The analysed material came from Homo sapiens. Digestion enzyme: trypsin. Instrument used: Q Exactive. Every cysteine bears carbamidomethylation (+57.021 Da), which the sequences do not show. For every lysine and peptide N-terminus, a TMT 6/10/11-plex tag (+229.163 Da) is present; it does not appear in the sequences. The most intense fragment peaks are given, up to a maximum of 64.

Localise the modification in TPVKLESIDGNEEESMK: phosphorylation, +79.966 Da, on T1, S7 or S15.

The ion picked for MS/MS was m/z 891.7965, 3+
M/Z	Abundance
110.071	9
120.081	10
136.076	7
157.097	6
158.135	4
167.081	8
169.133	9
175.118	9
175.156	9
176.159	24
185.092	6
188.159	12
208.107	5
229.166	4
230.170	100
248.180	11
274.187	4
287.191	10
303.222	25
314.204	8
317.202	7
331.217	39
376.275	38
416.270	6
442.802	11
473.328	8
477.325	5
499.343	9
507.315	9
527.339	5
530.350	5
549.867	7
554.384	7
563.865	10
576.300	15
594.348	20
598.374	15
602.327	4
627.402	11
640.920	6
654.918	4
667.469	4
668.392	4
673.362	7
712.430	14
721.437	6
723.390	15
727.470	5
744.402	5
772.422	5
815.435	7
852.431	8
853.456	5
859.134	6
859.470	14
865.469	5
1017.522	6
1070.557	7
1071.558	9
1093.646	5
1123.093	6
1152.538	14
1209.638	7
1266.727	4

The site that agrees with b1+ at 331.217, b4++ at 442.802 and b6++ at 563.865 is S7 and not T1. Judged by y3+ at 594.348, y4+ at 723.390 and y8+ at 1152.538, the fit is to S7 and not to S15. It is on S7, making the peptide TPVKLES(ph)IDGNEEESMK.

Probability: 99%
Explained peaks: intact tag (230.170) | a1+ (303.222) | b1+ (331.217) | y1+ (376.275) | b4++ (442.802) | b5++ (499.343) | y2+ (507.315) | b3+ (527.339) | int PVK (554.384) | b6++ (563.865) | y3+ (594.348) | b7-H3PO4++ (598.374) | b8-H3PO4++ (654.918) | int PVKL (667.469) | b9-H3PO4++ (712.430) | y4+ (723.390) | y5+ (852.431) | precursor-H3PO4+++ (859.134) | precursor-H3PO4+++ iso1 (859.470) | y16-H3PO4++ (1123.093) | y8+ (1152.538)